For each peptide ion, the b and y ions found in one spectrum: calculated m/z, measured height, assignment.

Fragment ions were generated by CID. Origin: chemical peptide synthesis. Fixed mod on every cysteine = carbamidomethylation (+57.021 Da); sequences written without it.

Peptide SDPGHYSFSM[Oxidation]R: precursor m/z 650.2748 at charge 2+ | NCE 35
203.066 1 b(2)
300.119 1 b(3)
322.147 1 y(5)++
322.154 1 y(2)
329.135 1 b(6)++
357.140 1 b(4)
403.679 1 y(6)++
409.186 1 y(3)
472.208 7 y(7)++
494.199 1 b(5)
500.719 1 y(8)++
549.245 100 y(9)++
556.255 1 y(4)
563.219 1 b(10)++
606.759 1 y(10)++
643.287 4 y(5)
657.263 1 b(6)
744.295 1 b(7)
806.350 5 y(6)
891.363 1 b(8)
943.409 1 y(7)
978.395 1 b(9)
1000.431 1 y(8)
1097.483 1 y(9)
1125.431 1 b(10)

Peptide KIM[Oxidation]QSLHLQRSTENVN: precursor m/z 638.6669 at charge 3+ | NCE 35
195.114 1 b(3)++
232.129 1 y(2)
242.186 1 b(2)
259.144 1 b(4)++
346.172 1 y(3)
359.202 1 b(6)++
410.201 1 y(7)++
427.731 11 b(7)++
474.231 1 y(8)++
475.215 1 y(4)
484.273 4 b(8)++
517.280 1 b(4)
530.773 2 y(9)++
548.303 2 b(9)++
576.262 1 y(5)
599.302 6 y(10)++
604.312 1 b(5)
626.353 2 b(10)++
663.294 1 y(6)
669.869 4 b(11)++
699.360 2 y(12)++
717.396 4 b(6)
720.393 3 b(12)++
763.390 1 y(13)++
784.914 12 b(13)++
819.396 2 y(7)
836.907 5 y(14)++
841.936 69 b(14)++
854.455 3 b(7)
891.470 100 b(15)++
893.449 12 y(15)++
947.454 3 y(8)
967.539 1 b(8)
1060.538 4 y(9)
1095.598 1 b(9)
1197.597 1 y(10)

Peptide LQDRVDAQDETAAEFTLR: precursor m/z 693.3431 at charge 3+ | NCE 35
195.129 1 y(3)++
242.150 3 b(2)
257.143 1 b(4)++
288.203 11 y(2)
333.184 1 y(5)++
357.177 3 b(3)
364.190 2 b(6)++
368.703 1 y(6)++
389.251 21 y(3)
404.222 3 y(7)++
454.745 6 y(8)++
463.738 9 b(8)++
513.278 6 b(4)
519.267 7 y(9)++
521.252 22 b(9)++
536.319 64 y(4)
576.780 13 y(10)++
585.773 39 b(10)++
612.346 12 b(5)
636.297 54 b(11)++
640.810 7 y(11)++
665.362 84 y(5)
671.815 68 b(12)++
676.328 27 y(12)++
707.334 22 b(13)++
727.373 11 b(6)
736.399 100 y(6)
771.855 47 b(14)++
783.376 2 y(14)++
798.410 9 b(7)
807.436 51 y(7)
861.426 2 y(15)++
895.913 29 b(16)++
908.484 35 y(8)
918.940 13 y(16)++
926.469 19 b(8)
952.455 16 b(17)++
982.969 6 y(17)++
1037.526 8 y(9)
1041.496 7 b(9)
1152.553 10 y(10)
1170.539 7 b(10)
1271.586 2 b(11)
1342.623 1 b(12)
1413.661 1 b(13)

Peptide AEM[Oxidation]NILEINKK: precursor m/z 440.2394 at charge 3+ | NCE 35
138.108 1 y(2)++
147.113 1 y(1)
195.129 1 y(3)++
201.087 16 b(2)
251.671 3 y(4)++
275.208 1 y(2)
316.192 4 y(5)++
348.122 1 b(3)
372.734 7 y(6)++
389.251 6 y(3)
462.165 3 b(4)
486.298 12 y(8)++
502.335 12 y(4)
559.816 100 y(9)++
575.249 22 b(5)
586.803 1 b(10)++
624.337 21 y(10)++
631.377 27 y(5)
688.333 3 b(6)
744.461 6 y(6)
817.376 2 b(7)
857.545 1 y(7)
930.460 1 b(8)
971.588 1 y(8)
1044.503 1 b(9)

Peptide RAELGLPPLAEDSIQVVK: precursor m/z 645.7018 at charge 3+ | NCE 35
228.146 3 b(2)
237.158 1 y(4)++
246.181 8 y(2)
337.216 1 y(6)++
345.250 6 y(3)
357.188 5 b(3)
369.219 4 b(7)++
417.745 8 b(8)++
459.251 3 y(8)++
470.272 5 b(4)
473.308 14 y(4)
474.287 15 b(9)++
494.769 8 y(9)++
509.806 37 b(10)++
527.294 9 b(5)
551.311 2 y(10)++
574.327 22 b(11)++
586.392 12 y(5)
599.838 9 y(11)++
631.841 12 b(12)++
640.378 38 b(6)
673.424 10 y(6)
675.357 13 b(13)++
704.906 1 y(13)++
731.899 12 b(14)++
733.417 2 y(14)++
737.430 2 b(7)
788.451 26 y(7)
795.928 18 b(15)++
834.483 1 b(8)
845.462 36 b(16)++
854.480 3 y(16)++
889.999 2 y(17)++
894.996 100 b(17)++
917.494 20 y(8)
947.567 7 b(9)
988.531 16 y(9)
1018.604 3 b(10)
1101.615 4 y(10)
1198.668 8 y(11)
1295.721 2 y(12)
1349.706 1 b(13)
1462.790 1 b(14)

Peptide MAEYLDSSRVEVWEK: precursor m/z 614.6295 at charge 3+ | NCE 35
203.085 6 b(2)
231.621 1 y(3)++
276.155 1 y(2)
281.155 1 y(4)++
332.127 7 b(3)
395.211 1 y(6)++
462.235 1 y(3)
473.261 1 y(7)++
495.191 3 b(4)
516.777 1 y(8)++
527.237 3 b(9)++
560.293 10 y(9)++
561.303 3 y(4)
576.771 1 b(10)++
674.349 25 y(11)++
690.346 2 y(5)
723.302 2 b(6)
755.880 40 y(12)++
783.867 1 b(13)++
789.414 2 y(6)
810.334 1 b(7)
820.402 100 y(13)++
848.388 1 b(14)++
855.920 65 y(14)++
897.366 1 b(8)
945.515 1 y(7)
1032.547 1 y(8)
1053.467 1 b(9)
1119.579 1 y(9)
1152.535 1 b(10)
1234.606 1 y(10)
1281.578 1 b(11)
1380.646 1 b(12)

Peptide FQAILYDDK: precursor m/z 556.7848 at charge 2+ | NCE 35
262.140 7 y(2)
276.134 38 b(2)
347.171 19 b(3)
377.167 5 y(3)
419.221 1 y(7)++
460.255 13 b(4)
483.251 2 y(8)++
540.230 17 y(4)
573.340 4 b(5)
653.314 29 y(5)
736.403 3 b(6)
766.398 25 y(6)
837.435 100 y(7)
851.430 7 b(7)
965.494 1 y(8)
966.457 2 b(8)

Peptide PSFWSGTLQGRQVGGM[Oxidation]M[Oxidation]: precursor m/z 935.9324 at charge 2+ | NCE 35
313.089 8 y(2)
332.160 5 b(3)
370.110 10 y(3)
427.132 37 y(4)
498.223 4 y(9)++
518.240 15 b(4)
526.200 15 y(5)
605.272 15 b(5)
605.289 15 y(11)++
609.307 4 b(11)++
654.259 8 y(6)
662.293 5 b(6)
673.336 7 b(12)++
677.316 5 y(13)++
722.870 7 b(13)++
751.381 6 b(14)++
763.341 9 b(7)
770.356 24 y(14)++
779.892 8 b(15)++
810.360 17 y(7)
843.890 30 y(15)++
853.409 66 b(16)++
867.381 80 y(8)
876.425 25 b(8)
995.440 41 y(9)
1004.484 29 b(9)
1061.505 4 b(10)
1108.524 28 y(10)
1209.571 13 y(11)
1217.606 20 b(11)
1266.593 34 y(12)
1345.665 24 b(12)
1353.625 41 y(13)
1444.733 100 b(13)
1501.755 21 b(14)
1539.704 11 y(14)
1558.776 7 b(15)
1686.773 1 y(15)
1773.805 1 y(16)

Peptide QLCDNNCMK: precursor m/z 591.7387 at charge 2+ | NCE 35
242.150 18 b(2)
278.153 19 y(2)
333.639 3 y(5)++
391.152 8 y(6)++
402.181 13 b(3)
438.184 32 y(3)
471.167 100 y(7)++
517.208 13 b(4)
527.709 39 y(8)++
552.227 67 y(4)
631.250 6 b(5)
666.270 49 y(5)
745.293 5 b(6)
781.297 98 y(6)
905.324 22 b(7)
941.327 81 y(7)
1036.365 15 b(8)
1054.411 9 y(8)

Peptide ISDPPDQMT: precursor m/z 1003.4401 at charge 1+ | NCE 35
379.165 1 y(3)
413.203 1 b(4)
494.192 1 y(4)
510.256 1 b(5)
591.244 4 y(5)
625.283 3 b(6)
688.297 100 y(6)
753.341 25 b(7)
803.324 25 y(7)
884.382 61 b(8)
890.356 1 y(8)

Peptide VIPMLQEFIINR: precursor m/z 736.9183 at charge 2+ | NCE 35
213.160 1 b(2)
289.162 2 y(2)
310.213 1 b(3)
396.224 1 y(6)++
402.246 2 y(3)
441.253 2 b(4)
460.253 1 y(7)++
515.330 3 y(4)
554.337 2 b(5)
582.316 2 y(9)++
630.842 100 y(10)++
662.398 3 y(5)
682.396 3 b(6)
687.384 2 y(11)++
791.441 1 y(6)
811.438 2 b(7)
919.500 2 y(7)
958.507 3 b(8)
1032.584 2 y(8)
1071.591 3 b(9)
1163.624 1 y(9)
1184.675 2 b(10)
1260.677 4 y(10)
1298.718 1 b(11)
1373.761 1 y(11)

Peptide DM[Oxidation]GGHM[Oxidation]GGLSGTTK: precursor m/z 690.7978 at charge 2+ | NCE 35
248.160 4 y(2)
263.070 1 b(2)
320.091 1 b(3)
332.187 1 y(7)++
349.208 2 y(3)
377.113 2 b(4)
388.129 2 b(8)++
406.230 7 y(4)
434.216 1 y(9)++
444.671 1 b(9)++
488.187 1 b(10)++
493.262 15 y(5)
502.745 2 y(10)++
514.171 9 b(5)
516.697 1 b(11)++
531.256 3 y(11)++
559.767 31 y(12)++
567.221 1 b(12)++
606.346 2 y(6)
633.284 100 y(13)++
661.207 18 b(6)
663.367 8 y(7)
718.228 2 b(7)
720.389 26 y(8)
775.250 1 b(8)
867.424 16 y(9)
888.334 10 b(9)
975.366 7 b(10)
1004.483 6 y(10)
1032.387 2 b(11)
1061.504 2 y(11)
1118.526 5 y(12)
1133.435 3 b(12)
1234.483 2 b(13)

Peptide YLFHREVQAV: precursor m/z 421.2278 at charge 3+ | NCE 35
118.086 1 y(1)
189.123 2 y(2)
277.155 1 b(2)
281.145 1 b(4)++
317.182 1 y(3)
351.201 1 y(6)++
416.250 1 y(4)
423.716 1 b(6)++
424.223 1 b(3)
473.251 1 b(7)++
493.264 3 y(8)++
537.280 23 b(8)++
545.293 1 y(5)
549.806 1 y(9)++
561.282 1 b(4)
572.799 100 b(9)++
701.394 1 y(6)
717.383 1 b(5)
846.426 1 b(6)
945.494 1 b(7)

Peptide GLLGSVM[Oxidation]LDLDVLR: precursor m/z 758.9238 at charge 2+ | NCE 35
284.197 6 b(3)
288.203 11 y(2)
341.218 6 b(4)
387.271 9 y(3)
422.250 1 y(7)++
428.250 5 b(5)
495.768 5 y(8)++
502.298 27 y(4)
527.319 11 b(6)
545.302 5 y(9)++
588.818 6 y(10)++
615.382 23 y(5)
617.329 15 y(11)++
673.871 100 y(12)++
674.354 100 b(7)
730.409 66 y(6)
730.413 66 y(13)++
787.438 11 b(8)
843.493 29 y(7)
902.465 11 b(9)
990.529 72 y(8)
1015.549 12 b(10)
1089.597 27 y(9)
1130.576 9 b(11)
1176.629 25 y(10)
1229.645 9 b(12)
1233.651 38 y(11)
1342.729 12 b(13)
1346.735 2 y(12)
1459.819 1 y(13)